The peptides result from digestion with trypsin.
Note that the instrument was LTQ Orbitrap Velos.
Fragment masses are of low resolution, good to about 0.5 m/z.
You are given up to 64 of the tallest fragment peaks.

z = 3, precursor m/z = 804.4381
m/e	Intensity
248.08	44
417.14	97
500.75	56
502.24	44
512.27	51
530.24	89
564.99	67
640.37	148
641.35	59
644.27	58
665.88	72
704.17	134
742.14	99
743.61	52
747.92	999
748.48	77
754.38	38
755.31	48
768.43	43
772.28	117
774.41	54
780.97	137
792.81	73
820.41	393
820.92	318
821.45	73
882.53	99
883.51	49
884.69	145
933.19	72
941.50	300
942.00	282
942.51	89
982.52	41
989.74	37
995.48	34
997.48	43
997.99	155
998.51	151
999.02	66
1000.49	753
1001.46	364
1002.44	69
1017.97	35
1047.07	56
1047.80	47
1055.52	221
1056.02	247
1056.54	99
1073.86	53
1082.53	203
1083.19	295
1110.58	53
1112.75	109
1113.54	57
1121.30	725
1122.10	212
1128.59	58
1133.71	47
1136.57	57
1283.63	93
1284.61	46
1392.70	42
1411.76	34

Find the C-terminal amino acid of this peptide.
K, lysine.

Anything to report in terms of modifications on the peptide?
No reportable modification.

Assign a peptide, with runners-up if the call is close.
AVMDINKPGPLFKPENGLLETK
Match confidence: 99%
Not ruled out: nothing close

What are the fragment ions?
248.08 is y2, 417.14 is b4, 500.75 is y9²⁺, 502.24 is a5, 530.24 is b5, 564.99 is y10²⁺, 644.27 is b6, 665.88 is y18³⁺, 704.17 is y19³⁺, 743.61 is y13²⁺, 747.92 is y20³⁺, 754.38 is b7-H2O, 772.28 is b7 or y14²⁺, 774.41 is y7, 780.97 is y21³⁺, 820.41 is y15²⁺, 884.69 is y16²⁺, 941.50 is y17²⁺, 982.52 is y9-H2O, 995.48 is a10, 997.99 is y18²⁺, 1000.49 is y9, 1001.46 is y9 M+1, 1017.97 is b19²⁺, 1056.02 is y19²⁺, 1082.53 is b20²⁺, 1110.58 is y10-H2O, 1121.30 is y20²⁺, 1128.59 is y10, 1136.57 is b11, 1283.63 is b12, 1284.61 is b12 M+1, 1411.76 is b13